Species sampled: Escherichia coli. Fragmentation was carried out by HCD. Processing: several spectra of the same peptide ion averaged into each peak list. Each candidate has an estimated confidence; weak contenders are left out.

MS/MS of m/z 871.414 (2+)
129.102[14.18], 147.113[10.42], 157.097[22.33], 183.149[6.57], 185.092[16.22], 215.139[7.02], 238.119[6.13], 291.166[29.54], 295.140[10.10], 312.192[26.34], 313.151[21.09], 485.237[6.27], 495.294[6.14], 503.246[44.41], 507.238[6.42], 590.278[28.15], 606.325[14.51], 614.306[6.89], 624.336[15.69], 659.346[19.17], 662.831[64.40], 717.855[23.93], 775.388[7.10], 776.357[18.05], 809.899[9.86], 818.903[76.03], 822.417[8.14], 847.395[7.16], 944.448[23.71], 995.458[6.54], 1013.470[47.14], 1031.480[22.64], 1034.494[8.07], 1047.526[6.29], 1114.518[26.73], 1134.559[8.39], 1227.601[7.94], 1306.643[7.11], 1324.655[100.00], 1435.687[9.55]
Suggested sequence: SPQPLM(+57.02)SPAWSPDGSK 0.99
PTMs: carbamidomethylation on M6 | Cleavages seen: 10 of 15
Fragment ions: 129.102 (y1-H2O+); 147.113 (y1+); 157.097 (a2+); 185.092 (b2+); 291.166 (y3+); 295.140 (b3-H2O+); 313.151 (b3+); 485.237 (y5-H2O+); 503.246 (y5+); 507.238 (y10-H2O++); 590.278 (y6+); 776.357 (y7+); 847.395 (y8+); 944.448 (y9+); 1013.470 (y10-H2O+); 1031.480 (y10+)